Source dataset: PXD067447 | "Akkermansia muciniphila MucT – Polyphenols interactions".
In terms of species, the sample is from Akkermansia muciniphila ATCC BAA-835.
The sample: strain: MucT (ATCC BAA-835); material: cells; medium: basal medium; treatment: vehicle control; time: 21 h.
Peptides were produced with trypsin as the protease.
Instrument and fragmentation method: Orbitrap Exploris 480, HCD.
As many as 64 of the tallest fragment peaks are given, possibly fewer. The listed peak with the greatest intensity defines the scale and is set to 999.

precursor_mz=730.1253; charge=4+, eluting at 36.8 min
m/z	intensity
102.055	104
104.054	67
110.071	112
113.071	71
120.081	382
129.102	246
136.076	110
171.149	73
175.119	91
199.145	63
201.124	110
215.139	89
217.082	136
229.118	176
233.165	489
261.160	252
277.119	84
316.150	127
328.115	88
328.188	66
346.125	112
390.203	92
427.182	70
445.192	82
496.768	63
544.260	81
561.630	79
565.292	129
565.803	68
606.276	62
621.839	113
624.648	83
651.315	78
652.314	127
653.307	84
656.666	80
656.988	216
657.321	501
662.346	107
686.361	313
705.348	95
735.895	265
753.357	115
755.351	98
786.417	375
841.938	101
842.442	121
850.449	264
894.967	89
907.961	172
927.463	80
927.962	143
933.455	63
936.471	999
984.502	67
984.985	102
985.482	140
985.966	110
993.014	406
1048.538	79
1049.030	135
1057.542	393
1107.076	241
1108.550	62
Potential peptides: {"LFESEVVEIGDQTVEIHGIAREAGYR": "99%"}
Modifications: none
Molecular formula: C128H201N35O43
Precursor mass error: +3.5 ppm
Intensity explained: 75%
Backbone bonds with an ion: 17 of 25
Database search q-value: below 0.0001
Protein match: Transcription termination/antitermination protein NusA (nusA, B2UQQ4)
Taxon: Akkermansia muciniphila
Neutral mass: 2916.472 Da
Order not shown by the fragments: L1-F2, S4-E5, G18-I19, A20-Y25
Explained peaks: immonium E = 102.06 | immonium H = 110.07 | immonium F = 120.08 | immonium Y = 136.08 | internal VV-28 = 171.15 | y1 = 175.12 | internal VV = 199.15 | internal TV = 201.12 | internal ES = 217.08 | internal EV = 229.12 | a2 = 233.17 | b2 = 261.16 | internal FE = 277.12 | internal SEV = 316.15 | internal ESE-18 = 328.12 | internal EVV = 328.19 | internal ESE = 346.13 | b3 = 390.20 | internal ESEV = 445.19 | y9^2 = 496.77 | y10^2 = 565.29 | b5 = 606.28 | y11^2 = 621.84 | y17^3 = 624.65 | y18^3 = 662.35 | y12^2 = 686.36 | b6 = 705.35 | y13^2 = 735.90 | y14^2 = 786.42 | y15-17^2 = 841.94 | y15-17^2 M+1 = 842.44 | y15^2 = 850.45 | y16^2 = 907.96 | y17-18^2 = 927.46 | y17-17^2 = 927.96 | b8 = 933.46 | y17^2 = 936.47 | y18-17^2 = 984.50 | y18^2 = 993.01 | b19^2 = 1048.54 | y19-17^2 = 1049.03 | y19^2 = 1057.54 | y20^2 = 1107.08